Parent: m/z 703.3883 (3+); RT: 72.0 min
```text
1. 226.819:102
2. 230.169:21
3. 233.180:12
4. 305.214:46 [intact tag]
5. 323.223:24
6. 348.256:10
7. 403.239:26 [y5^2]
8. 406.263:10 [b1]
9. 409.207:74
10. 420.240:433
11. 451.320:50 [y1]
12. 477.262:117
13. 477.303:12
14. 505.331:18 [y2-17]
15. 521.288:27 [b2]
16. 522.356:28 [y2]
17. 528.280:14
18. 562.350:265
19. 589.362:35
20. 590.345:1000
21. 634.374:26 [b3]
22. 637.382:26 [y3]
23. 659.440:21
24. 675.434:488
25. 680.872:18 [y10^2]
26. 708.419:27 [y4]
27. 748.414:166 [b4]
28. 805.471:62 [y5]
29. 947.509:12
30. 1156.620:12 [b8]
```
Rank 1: [TMTpro]-TDLNPPVDFPADAK[TMTpro] (very strong)
Modified residues: a TMTpro tag on the N-terminus and a TMTpro tag on K14; Formula: C83[13C]14H152N18[15N]4O29; Calculated monoisotopic mass: 2107.1447 Da; Precursor mass error: -0.8 ppm; Order not fixed by the main ion series: P5-D8

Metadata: Cleaved with trypsin. Measurements were performed with Orbitrap Fusion Lumos as the instrument.